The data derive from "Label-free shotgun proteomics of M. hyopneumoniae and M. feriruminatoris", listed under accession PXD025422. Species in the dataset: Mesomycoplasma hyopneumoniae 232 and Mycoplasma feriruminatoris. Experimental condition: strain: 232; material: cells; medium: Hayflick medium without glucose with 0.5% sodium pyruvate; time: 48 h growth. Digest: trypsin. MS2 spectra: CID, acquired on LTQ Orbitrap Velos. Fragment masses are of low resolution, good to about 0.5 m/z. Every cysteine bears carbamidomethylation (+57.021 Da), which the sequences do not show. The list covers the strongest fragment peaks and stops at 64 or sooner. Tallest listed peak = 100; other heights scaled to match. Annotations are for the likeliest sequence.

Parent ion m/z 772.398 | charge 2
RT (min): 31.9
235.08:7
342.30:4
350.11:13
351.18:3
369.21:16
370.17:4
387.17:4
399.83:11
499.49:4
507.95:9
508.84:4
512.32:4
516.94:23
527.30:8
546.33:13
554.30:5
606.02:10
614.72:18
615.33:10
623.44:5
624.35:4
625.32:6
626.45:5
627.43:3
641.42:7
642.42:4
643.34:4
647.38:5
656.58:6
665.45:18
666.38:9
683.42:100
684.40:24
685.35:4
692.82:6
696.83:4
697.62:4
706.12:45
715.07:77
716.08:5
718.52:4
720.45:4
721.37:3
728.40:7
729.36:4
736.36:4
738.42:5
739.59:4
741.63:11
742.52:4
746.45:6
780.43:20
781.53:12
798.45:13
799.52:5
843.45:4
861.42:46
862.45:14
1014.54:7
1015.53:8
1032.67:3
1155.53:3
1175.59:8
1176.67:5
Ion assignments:
369.21  y3
683.42  y6
798.45  y7
399.83  y7++
1032.67  y9
516.94  y9++
614.72  y11++
715.07  y13++
512.32  b5
746.45  b7
861.42  b8
1175.59  b11
780.43  y7-H2O
1014.54  y9-H2O
1015.53  y9-NH3
507.95  y9-H2O++
606.02  y11-H2O++
706.12  y13-H2O++
728.40  b7-H2O
843.45  b8-H2O
665.45  y12++ or y6-H2O
370.17  y3 isotope
684.40  y6 isotope
729.36  b7-H2O isotope
781.53  y7-H2O isotope
799.52  y7 isotope
862.45  b8 isotope
1176.67  b11 isotope
Top candidate: DVTPVPHN[+0.9840]GTRPPR
Match probability: 0.90
Other candidates: none
Modified residues: deamidation on N8
Intensity explained: 72%
Protein: Small ribosomal subunit protein uS11 (rpsK, Q601J0)
Protein positions: 112-125
Order not fixed by the main ion series: V2-T3, P4-V5, P6-H7, G9-R11, P12-R14